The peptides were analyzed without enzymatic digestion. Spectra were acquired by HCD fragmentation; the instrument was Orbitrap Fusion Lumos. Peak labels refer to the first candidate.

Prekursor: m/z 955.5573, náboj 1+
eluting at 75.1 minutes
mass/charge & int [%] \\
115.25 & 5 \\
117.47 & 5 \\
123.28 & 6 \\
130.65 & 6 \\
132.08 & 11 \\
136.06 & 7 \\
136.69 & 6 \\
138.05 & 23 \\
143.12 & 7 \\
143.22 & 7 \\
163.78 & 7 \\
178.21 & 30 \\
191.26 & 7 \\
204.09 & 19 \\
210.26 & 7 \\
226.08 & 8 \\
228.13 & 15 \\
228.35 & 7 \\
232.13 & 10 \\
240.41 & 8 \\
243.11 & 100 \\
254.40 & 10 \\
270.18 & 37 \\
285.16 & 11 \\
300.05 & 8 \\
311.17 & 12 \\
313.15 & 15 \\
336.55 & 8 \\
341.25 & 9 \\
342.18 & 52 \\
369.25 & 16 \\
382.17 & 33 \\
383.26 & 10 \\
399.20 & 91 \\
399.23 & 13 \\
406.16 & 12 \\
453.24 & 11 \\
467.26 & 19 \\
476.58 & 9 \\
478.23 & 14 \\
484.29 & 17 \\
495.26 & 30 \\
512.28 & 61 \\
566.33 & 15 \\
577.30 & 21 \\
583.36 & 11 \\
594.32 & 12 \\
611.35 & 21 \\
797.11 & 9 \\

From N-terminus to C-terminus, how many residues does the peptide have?
Residues: 9.

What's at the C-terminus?
V = valine.

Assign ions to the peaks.
int. QV 228.13; y2+ 232.13; b2+ 243.11; int. VGI 270.18; int. QVG 285.16; b3+ 342.18; int. VGIV 369.25; b4-NH3+ 382.17; int. GIVL 383.26; b4+ 399.20; a5+ 484.29; b5-NH3+ 495.26; b5+ 512.28; a6+ 583.36; b6-NH3+ 594.32; b6+ 611.35

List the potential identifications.
NQVGIVLNV (0.99)

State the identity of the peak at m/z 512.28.
m/z 512.28 is assigned as b5+, that is, the first 5 residues (NQVGI), charge 1+.

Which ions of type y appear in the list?
y2.

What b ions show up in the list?
b2, b3, b4, b5 and b6.